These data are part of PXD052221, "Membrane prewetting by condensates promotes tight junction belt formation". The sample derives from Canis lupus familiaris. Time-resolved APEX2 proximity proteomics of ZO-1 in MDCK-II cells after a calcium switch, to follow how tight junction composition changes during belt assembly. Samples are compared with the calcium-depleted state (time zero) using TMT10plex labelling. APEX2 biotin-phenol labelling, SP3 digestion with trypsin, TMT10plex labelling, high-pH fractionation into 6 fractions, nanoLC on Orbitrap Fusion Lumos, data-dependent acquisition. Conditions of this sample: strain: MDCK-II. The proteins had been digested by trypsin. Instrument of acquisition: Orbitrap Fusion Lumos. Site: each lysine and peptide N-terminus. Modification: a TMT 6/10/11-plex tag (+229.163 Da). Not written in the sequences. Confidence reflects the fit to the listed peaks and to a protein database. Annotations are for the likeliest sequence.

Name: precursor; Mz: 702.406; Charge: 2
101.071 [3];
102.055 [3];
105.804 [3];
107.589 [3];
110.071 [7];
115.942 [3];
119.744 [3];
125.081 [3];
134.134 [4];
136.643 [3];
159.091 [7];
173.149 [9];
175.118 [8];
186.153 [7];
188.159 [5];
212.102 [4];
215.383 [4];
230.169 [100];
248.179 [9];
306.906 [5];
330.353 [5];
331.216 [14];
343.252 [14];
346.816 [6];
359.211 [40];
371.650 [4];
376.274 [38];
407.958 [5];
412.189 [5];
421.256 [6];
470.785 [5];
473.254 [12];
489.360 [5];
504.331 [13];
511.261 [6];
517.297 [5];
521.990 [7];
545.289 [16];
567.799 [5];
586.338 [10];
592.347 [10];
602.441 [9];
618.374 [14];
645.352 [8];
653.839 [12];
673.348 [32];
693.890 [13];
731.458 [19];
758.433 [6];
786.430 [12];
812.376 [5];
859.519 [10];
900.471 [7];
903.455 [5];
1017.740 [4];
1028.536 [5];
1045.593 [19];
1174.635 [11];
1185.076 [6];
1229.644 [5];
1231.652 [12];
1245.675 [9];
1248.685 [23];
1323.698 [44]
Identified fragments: 376.274 is y1, 504.331 is y2, 618.374 is y3, 731.458 is y4, 859.519 is y5, 1045.593 is y6, 359.211 is b1, 545.289 is b2, 673.348 is b3, 786.430 is b4, 900.471 is b5, 1028.536 is b6, 331.216 is a1, 517.297 is a2, 645.352 is a3, 758.433 is a4, 693.890 is parent-17^2+, 101.071 is immonium Q, 102.055 is immonium E, 159.091 is immonium W, 230.169 is whole tag
Proposed peptide: EWQLNQK
How sure: 99%
Other contenders: none found
Chemical formula: C58[13C]8H104N14[15N]2O17
Matched intensity: 54%
Bonds covered: 6 of 6
From protein: Phosphoinositide 3-kinase adapter protein 1 (PIK3AP1, A0A8C0RS99)
Observed mass: 1402.797 Da
Order not shown by the fragments: none